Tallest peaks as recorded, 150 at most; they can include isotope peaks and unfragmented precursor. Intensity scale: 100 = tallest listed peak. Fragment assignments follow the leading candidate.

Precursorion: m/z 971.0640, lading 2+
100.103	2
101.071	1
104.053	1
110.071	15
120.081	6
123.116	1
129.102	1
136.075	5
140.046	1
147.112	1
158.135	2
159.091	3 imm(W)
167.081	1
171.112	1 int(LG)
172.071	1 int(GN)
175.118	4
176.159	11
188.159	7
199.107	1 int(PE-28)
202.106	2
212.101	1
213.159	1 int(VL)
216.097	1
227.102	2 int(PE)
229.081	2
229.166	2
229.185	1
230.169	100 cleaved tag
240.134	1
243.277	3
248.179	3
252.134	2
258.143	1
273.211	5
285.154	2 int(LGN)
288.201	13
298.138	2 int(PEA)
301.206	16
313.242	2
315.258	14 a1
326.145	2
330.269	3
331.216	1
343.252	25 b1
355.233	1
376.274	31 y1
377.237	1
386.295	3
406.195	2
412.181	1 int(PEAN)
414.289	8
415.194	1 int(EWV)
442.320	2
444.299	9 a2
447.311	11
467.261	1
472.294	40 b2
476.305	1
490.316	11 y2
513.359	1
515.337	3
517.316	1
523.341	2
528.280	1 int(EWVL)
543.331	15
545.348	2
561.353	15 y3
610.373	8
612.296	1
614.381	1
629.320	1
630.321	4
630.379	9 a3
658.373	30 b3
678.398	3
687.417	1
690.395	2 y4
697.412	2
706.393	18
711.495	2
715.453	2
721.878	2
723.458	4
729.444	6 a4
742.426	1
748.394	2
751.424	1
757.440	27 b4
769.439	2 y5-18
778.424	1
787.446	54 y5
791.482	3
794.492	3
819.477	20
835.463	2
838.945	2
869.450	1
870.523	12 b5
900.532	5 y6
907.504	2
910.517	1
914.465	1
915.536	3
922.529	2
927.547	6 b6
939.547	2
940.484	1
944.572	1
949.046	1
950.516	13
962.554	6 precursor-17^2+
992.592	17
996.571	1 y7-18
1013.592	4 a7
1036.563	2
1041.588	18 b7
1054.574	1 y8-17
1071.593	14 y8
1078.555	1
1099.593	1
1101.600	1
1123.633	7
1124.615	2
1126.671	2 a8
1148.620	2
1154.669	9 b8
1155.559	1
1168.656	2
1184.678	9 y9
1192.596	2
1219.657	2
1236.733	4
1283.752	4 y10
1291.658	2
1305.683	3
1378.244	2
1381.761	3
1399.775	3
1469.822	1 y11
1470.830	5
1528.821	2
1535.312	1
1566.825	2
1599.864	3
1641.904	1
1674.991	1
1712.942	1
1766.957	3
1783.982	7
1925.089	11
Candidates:
1) [TMT6plex]-LEWVLGNIPEANK[TMT6plex] (prob. 0.99)
Modifications: a TMT 6/10/11-plex tag on the N-terminus and a TMT 6/10/11-plex tag on K13 | Molecular formula: C84[13C]8H147N19[15N]2O24 | Monoisotopic mass: 1940.1137 Da | Mass error: -0.1 ppm | Matched intensity: 56% | Bond coverage: 12 of 12 | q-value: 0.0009 | Source protein: Pre-mRNA-processing factor 6 (NEMVEDRAFT_v1g130381, A7SSX5) | Species: Nematostella vectensis | Precursor neutral mass: 1940.113 Da | Order not fixed by the main ion series: none

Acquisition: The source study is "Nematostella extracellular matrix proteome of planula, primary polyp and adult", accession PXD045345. Origin (species): Nematostella vectensis. Experimental condition: material: decellularized mesoglea (extracellular matrix). Cleaved with trypsin. The experiment used Q Exactive as its mass spectrometer.